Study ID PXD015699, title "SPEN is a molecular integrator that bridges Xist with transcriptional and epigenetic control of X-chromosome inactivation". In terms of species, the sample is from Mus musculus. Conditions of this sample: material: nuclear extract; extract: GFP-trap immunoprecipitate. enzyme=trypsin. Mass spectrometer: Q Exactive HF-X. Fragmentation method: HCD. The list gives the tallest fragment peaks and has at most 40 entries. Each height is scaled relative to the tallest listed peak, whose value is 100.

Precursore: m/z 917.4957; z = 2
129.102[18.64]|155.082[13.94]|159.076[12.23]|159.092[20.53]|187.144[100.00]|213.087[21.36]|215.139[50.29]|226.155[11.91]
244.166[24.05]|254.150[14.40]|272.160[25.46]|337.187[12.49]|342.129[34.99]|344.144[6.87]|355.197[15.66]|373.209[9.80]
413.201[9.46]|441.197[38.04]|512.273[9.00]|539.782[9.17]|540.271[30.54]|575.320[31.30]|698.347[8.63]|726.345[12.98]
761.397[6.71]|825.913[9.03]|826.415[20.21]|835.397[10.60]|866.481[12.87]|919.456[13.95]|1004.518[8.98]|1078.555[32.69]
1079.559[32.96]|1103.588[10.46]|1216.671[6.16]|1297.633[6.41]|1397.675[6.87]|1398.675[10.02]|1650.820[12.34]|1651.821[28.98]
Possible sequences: {"SVVANFIVKDLLMNDR": "90%"}
Modifications: none
Formula: C81H136N22O24S
Intensity explained: 4%
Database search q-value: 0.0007
Species: Mus musculus
Precursor neutral mass: 1832.977 Da
Order not fixed by the main ion series: S1-F6, K9-D10, L11-R16
Assigned peaks: 761.397: y6, 1004.518: y8, 1103.588: y9, 1216.671: y10
Another precursor seems to contribute: TLGTPDEVVWPGVTSMPDYKPSFPK (3+), giving 215.139: b2, 244.166: y2, 272.160: b3, 373.209: b4, 575.320: y5, 866.481: y7, 1078.555: y9, 1397.675: y12, 1650.820: y15